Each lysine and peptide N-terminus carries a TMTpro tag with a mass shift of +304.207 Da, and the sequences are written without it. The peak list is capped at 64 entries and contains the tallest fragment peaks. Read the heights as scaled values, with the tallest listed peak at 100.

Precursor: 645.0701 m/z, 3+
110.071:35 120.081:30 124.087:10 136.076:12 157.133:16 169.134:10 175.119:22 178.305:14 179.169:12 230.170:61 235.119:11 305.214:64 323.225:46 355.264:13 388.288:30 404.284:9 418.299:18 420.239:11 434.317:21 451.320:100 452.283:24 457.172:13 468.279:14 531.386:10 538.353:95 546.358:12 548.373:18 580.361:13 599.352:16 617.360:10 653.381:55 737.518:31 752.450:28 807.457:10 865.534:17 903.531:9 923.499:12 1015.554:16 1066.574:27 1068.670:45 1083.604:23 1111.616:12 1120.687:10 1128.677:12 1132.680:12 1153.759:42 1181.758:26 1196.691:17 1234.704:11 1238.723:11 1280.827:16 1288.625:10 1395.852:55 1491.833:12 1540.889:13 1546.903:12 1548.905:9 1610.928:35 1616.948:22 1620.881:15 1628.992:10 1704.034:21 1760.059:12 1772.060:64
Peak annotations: [(451.32, "y1 +K"), (538.35, "y2 +S"), (653.38, "y3 +D"), (752.45, "y4 +V"), (865.53, "y5 +L"), (1083.60, "y6 +W[+31.9898]"), (1196.69, "y7 +I"), (737.52, "b1 +K"), (1068.67, "b3 +IW[+31.9898]"), (1181.76, "b4 +L"), (1280.83, "b5 +V"), (1395.85, "b6 +D"), (1066.57, "y6-NH3"), (1153.76, "a4"), (305.21, "tag ion")]
Candidates, best first:
- KIW[+31.9898]LVDSK [0.90]
PTMs: dioxidation on W3 | Chemical formula: C71[13C]21H152N14[15N]6O23 | Matched intensity: 43% | Backbone bonds with an ion: 7 of 7 | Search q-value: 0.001 | Species: Mus musculus | Residues the ladder does not order: none

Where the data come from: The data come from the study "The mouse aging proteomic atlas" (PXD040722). Material from Mus musculus was analysed. Sample details: strain: C57BL/6J; genotype: wild type; mixed in run: ages 6, 15, 24 and 30 months. Digestion of the proteins employed trypsin. Instrument of acquisition: Orbitrap Fusion Lumos.